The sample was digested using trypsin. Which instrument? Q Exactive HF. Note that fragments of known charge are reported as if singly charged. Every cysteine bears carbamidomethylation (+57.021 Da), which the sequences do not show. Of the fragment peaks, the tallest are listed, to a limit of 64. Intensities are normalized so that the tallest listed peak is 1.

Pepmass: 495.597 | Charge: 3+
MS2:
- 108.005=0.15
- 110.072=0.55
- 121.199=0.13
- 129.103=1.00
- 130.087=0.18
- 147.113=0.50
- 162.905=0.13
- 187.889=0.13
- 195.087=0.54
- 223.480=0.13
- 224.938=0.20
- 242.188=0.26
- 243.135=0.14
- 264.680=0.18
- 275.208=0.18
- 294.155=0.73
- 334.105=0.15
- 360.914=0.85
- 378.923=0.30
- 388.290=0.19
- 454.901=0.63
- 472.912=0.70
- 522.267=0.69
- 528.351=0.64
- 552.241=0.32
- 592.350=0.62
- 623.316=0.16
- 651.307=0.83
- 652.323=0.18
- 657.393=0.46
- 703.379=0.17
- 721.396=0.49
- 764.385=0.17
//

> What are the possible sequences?
1. VGHVEELEGM(+15.99)LKK | confident

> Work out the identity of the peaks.
110.072 = imm. H; 129.103 = a2; 130.087 = y1-NH3; 147.113 = y1; 195.087 = int(GH); 242.188 = int(LK); 243.135 = int(EL); 275.208 = y2; 294.155 = b3; 334.105 = int(EGM(+15.99)); 388.290 = y3; 522.267 = b5; 528.351 = y5-CH4SO; 592.350 = y5; 623.316 = a6; 651.307 = b6; 657.393 = y6-CH4SO; 703.379 = y6-H2O; 721.396 = y6; 764.385 = b7

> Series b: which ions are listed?
b3, b5, b6 and b7.

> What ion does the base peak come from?
It is a2 at m/z 129.103: the first 2 residues (VG), charge 1+, minus CO.

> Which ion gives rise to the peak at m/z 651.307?
The signal at m/z 651.307 corresponds to b6, namely the first 6 residues (VGHVEE), charge 1+.

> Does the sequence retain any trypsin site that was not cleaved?
1 found, after K12.